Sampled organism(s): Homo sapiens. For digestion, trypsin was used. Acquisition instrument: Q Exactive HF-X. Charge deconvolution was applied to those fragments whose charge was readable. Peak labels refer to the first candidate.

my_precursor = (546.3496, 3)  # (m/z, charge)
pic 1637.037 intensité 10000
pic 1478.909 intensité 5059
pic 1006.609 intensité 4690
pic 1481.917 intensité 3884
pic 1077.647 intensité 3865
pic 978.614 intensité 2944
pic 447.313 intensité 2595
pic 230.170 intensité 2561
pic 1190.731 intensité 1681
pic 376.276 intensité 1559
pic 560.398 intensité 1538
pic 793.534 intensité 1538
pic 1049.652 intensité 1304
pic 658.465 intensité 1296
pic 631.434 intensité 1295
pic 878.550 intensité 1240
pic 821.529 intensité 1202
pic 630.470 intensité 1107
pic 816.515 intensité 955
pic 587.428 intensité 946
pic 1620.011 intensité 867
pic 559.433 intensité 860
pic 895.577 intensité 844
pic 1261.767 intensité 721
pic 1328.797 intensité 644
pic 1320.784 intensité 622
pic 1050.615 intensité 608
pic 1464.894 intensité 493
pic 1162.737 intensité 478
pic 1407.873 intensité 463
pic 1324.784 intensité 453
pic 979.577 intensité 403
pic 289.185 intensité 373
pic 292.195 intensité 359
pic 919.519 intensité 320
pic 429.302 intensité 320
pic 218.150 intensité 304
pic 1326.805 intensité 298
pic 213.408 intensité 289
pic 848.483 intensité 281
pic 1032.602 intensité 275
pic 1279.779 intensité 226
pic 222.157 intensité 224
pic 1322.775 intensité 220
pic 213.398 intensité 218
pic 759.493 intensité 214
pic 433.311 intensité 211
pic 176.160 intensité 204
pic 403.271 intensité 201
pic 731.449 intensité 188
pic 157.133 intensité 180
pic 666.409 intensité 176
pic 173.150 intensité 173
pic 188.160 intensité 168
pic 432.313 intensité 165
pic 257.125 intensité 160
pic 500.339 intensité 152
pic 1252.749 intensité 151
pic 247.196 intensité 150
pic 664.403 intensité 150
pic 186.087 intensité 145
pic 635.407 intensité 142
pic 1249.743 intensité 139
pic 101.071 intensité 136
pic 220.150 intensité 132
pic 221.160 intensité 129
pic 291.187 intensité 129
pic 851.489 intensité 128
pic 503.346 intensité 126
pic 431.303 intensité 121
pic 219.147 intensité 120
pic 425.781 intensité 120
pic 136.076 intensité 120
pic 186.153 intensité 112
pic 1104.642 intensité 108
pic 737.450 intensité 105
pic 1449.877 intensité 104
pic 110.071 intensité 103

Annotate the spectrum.
mz,ion
101.071,Q immonium
136.076,Y immonium
186.087,int(GQ)
230.170,intact tag
257.125,int(GQA)
376.276,y1
429.302,y2-H2O
447.313,y2
559.433,a1
560.398,y3
587.428,b1
630.470,a2
631.434,y4
658.465,b2
759.493,y5
793.534,a3
816.515,y6
821.529,b3
878.550,b4
978.614,a5
979.577,y7
1006.609,b5
1049.652,a6
1050.615,y8
1077.647,b6
1162.737,a7
1190.731,b7
1261.767,b8
1637.037,prec

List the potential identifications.
(tmt)-K(tmt)AYGQALAK(tmt), probability 99%

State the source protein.
Transketolase (TKT, P29401), residues 319 to 327.